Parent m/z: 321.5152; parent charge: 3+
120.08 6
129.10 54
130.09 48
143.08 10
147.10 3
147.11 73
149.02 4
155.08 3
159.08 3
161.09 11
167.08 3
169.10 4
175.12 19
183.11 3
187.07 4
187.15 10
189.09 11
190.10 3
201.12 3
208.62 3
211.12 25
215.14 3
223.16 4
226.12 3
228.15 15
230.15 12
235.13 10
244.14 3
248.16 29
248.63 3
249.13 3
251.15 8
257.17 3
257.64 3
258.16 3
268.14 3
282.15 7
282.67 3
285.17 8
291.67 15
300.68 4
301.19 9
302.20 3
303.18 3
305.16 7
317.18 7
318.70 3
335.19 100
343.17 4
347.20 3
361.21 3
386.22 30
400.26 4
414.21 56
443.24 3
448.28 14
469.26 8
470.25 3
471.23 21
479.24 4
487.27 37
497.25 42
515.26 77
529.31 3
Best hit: ARGETISTK (prob. 0.99)
PTMs: none | Calculated mass: 961.5193 Da | Precursor mass error: +4.7 ppm | Explained intensity: 77% | Bonds covered: 7 of 8 | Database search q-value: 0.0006 | Measured neutral mass: 961.524 Da
Fragment annotation: 335.19 (y3); 515.26 (b5); 147.11 (y1); 414.21 (b4); 129.10 (y1-H2O); 130.09 (y1-NH3); 497.25 (b5-H2O); 487.27 (a5); 386.22 (a4); 248.16 (y2); 211.12 (b2-NH3); 228.15 (b2); 448.28 (y4); 230.15 (y2-H2O); 161.09 (internal-ST-CO); 189.09 (internal-ST); 187.15 (internal-TI-CO); 285.17 (b3); 317.18 (y3-H2O); 187.07 (internal-GE); 343.17 (internal-RGE); 183.11 (internal-IS-H2O); 257.17 (a3); 159.08 (internal-GE-CO); 268.14 (b3-NH3); 215.14 (internal-TI); 201.12 (internal-IS)

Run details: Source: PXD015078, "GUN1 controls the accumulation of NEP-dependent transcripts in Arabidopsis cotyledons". organism=Arabidopsis thaliana. Experimental condition: strain: Col-0; genotype: wild type; material: seedlings (cotyledons); treatment: lincomycin; time: 6 days after sowing; extract: soluble protein fraction. Proteins were subjected to digestion with trypsin. Acquired on Q Exactive.